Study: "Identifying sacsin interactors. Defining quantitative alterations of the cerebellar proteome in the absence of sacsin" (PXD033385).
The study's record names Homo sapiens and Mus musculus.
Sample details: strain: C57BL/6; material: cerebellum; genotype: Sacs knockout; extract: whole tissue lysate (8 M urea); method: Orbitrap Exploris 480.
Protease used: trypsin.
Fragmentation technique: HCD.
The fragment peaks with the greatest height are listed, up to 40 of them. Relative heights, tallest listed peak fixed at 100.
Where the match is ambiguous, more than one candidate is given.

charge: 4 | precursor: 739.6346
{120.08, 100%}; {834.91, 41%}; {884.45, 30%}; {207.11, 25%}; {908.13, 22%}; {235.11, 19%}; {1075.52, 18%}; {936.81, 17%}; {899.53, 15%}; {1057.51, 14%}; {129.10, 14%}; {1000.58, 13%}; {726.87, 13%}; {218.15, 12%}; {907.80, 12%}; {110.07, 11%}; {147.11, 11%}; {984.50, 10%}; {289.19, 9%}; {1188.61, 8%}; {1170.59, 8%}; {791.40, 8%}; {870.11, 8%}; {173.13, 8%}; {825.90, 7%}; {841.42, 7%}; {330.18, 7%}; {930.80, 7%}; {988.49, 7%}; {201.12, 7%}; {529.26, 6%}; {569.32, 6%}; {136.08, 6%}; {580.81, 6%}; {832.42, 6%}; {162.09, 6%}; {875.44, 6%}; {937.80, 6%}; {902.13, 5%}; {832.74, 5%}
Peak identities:
  110.07 immonium H
  120.08 immonium F
  129.10 y1-H2O
  147.11 y1
  201.12 y2-NH3
  207.11 a2
  218.15 y2
  235.11 b2
  289.19 y3
  330.18 b3-H2O
  529.26 b9-H2O++
  569.32 y11++
  726.87 y14++
  791.40 y15++
  825.90 y16-H2O++
  834.91 y16++
  870.11 y24+++
  875.44 y17-H2O++
  884.45 y17++
  899.53 y9
  907.80 y25+++
  908.13 y25+++ isotope
  936.81 y26+++
  984.50 y19++
  988.49 b8
  1000.58 y10
  1075.52 b9
  1170.59 b10-H2O
  1188.61 b10
Candidate peptides:
  FSLLDHFQSIVSEAEDHTGALQQLAAK, probability 90%
Molecular formula: C131H203N35O43; Monoisotopic mass: 2954.4774 Da; Precursor error: +10.8 ppm; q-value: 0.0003; Order not shown by the fragments: L4-Q8, A14-D16, G19-L24